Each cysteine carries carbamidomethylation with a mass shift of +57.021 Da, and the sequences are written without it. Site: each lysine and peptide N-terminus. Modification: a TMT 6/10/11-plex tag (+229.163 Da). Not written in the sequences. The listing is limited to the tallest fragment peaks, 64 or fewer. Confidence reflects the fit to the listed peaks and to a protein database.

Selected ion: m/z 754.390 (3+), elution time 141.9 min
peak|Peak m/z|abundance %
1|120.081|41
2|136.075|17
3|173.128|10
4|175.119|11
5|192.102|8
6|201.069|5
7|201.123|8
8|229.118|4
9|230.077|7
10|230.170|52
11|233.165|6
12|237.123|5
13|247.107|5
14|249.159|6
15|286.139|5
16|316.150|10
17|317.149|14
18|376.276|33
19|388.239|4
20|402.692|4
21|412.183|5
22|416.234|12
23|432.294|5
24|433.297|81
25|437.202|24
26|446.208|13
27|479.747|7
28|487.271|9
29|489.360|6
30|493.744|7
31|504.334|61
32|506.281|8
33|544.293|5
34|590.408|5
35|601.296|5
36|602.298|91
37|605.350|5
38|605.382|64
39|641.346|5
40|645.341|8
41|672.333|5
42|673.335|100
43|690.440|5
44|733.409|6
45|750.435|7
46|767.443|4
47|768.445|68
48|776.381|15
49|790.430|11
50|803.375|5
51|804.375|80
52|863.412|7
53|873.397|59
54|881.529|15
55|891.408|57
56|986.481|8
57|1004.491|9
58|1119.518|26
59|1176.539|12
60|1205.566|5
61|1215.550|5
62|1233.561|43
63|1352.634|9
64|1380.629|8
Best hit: GEADAMSLDGGFIYTAGK 0.65 / GEADAMSLDGGFLYTAGK 0.30
Precursor neutral mass: 2260.148 Da
Explained peaks, assuming the first:
  376.276 y1 +K
  433.297 y2 +G
  504.334 y3 +A
  605.382 y4 +T
  768.445 y5 +Y
  881.529 y6 +I
  416.234 b2 +GE
  487.271 b3 +A
  602.298 b4 +D
  673.335 b5 +A
  804.375 b6 +M
  891.408 b7 +S
  1004.491 b8 +L
  1119.518 b9 +D
  1176.539 b10 +G
  1233.561 b11 +G
  1380.629 b12 +F
  750.435 y5-H2O
  873.397 b7-H2O
  986.481 b8-H2O
  1215.550 b11-H2O
  388.239 a2
  645.341 a5
  776.381 a6
  863.412 a7
  1205.566 a11
  1352.634 a12
  173.128 SL-CO internal
  201.123 SL internal
  229.118 LD internal
  230.077 DGG internal
  286.139 LDG internal
  316.150 SLD internal
  120.081 imm(F)
  136.075 imm(Y)
  230.170 whole tag

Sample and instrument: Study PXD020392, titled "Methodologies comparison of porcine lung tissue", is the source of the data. Species: Sus scrofa domesticus. Experimental condition: material: lung tissue; tmt mix: control and hydrogen sulfide inhalation lung samples; fraction: fraction 4. Proteins were cut into peptides with trypsin. MS instrument: Orbitrap Fusion Lumos | fragmentation: HCD.